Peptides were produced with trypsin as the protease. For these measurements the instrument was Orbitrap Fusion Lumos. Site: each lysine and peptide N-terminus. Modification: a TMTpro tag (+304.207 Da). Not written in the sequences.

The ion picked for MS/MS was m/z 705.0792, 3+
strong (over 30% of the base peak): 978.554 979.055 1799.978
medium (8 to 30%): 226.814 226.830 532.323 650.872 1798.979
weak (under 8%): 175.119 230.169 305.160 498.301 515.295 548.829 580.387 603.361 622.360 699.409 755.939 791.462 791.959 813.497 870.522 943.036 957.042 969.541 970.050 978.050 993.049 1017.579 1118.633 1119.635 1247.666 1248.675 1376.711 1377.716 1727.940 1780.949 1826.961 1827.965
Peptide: KEETFGPLAPLFR, 0.99
PTMs: only the fixed ones
Chemical formula: C87[13C]14H159N19[15N]4O25
Theoretical neutral mass: 2112.2229 Da
Backbone bonds with an ion: 10 of 12
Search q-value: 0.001
Measured neutral mass: 2112.216 Da
Residues the ladder does not order: P10-F12
Labelled peaks:
m/z 175.119: y1
m/z 305.160: y2-NH3
m/z 498.301: b3^2+
m/z 515.295: y4-NH3
m/z 532.323: y4
m/z 548.829: b4^2+
m/z 603.361: y5
m/z 622.360: b5^2+
m/z 650.872: b6^2+
m/z 699.409: b7^2+
m/z 755.939: b8^2+
m/z 791.462: b9^2+
m/z 791.959: b9^2+ M+1
m/z 813.497: y7
m/z 870.522: y8
m/z 970.050: b12^2+
m/z 1017.579: y9
m/z 1118.633: y10
m/z 1119.635: y10 M+1
m/z 1247.666: y11
m/z 1248.675: y11 M+1
m/z 1376.711: y12
m/z 1377.716: y12 M+1